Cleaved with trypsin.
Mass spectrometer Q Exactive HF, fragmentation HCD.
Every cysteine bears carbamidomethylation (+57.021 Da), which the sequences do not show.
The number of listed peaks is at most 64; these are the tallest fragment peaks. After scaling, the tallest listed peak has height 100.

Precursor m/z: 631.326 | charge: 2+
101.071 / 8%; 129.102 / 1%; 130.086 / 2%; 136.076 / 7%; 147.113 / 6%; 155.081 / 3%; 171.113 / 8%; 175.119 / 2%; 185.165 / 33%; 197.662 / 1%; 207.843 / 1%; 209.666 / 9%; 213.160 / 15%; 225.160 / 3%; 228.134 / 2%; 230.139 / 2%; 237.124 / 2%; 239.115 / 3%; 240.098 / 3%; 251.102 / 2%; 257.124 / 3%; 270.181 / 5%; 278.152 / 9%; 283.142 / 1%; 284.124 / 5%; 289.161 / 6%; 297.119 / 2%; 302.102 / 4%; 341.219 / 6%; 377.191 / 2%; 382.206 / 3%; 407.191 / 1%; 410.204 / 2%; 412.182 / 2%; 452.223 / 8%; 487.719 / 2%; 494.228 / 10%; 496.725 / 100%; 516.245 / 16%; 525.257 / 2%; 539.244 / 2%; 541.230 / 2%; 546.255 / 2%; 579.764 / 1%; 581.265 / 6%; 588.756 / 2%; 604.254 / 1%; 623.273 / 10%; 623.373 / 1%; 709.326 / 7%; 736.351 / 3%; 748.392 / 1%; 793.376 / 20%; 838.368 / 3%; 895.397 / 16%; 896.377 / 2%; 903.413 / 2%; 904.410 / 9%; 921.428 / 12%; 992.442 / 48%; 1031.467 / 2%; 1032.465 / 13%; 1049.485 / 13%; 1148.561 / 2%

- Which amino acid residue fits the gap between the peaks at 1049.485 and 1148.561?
  The residue matching the gap of 99.076 is valine (V), residue mass 99.068.

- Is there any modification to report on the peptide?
  None to report.

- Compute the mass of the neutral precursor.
  1260.637 Da; that is (m/z − 1.00728) times 2.

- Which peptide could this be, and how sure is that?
  LVQQGLESEMK
Confidence: 0.99

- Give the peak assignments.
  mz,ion
101.071,Q immonium
129.102,y1-H2O
130.086,y1-NH3
147.113,y1
185.165,a2
213.160,b2
278.152,y2
341.219,b3
407.191,y3
452.223,y8-H2O^2+
494.228,y4
516.245,y9-H2O^2+
525.257,y9^2+
623.273,y5
736.351,y6
793.376,y7
903.413,y8-H2O
904.410,y8-NH3
921.428,y8
1031.467,y9-H2O
1032.465,y9-NH3
1049.485,y9
1148.561,y10
Apparently also in the isolation window: LGVPGEQEYGGR, 2+, precursor 631.31. Ions: b2 171.113, y1 175.119, b3 270.181, y3 289.161, y5 581.265, y6 709.326, y7 838.368, y9 992.442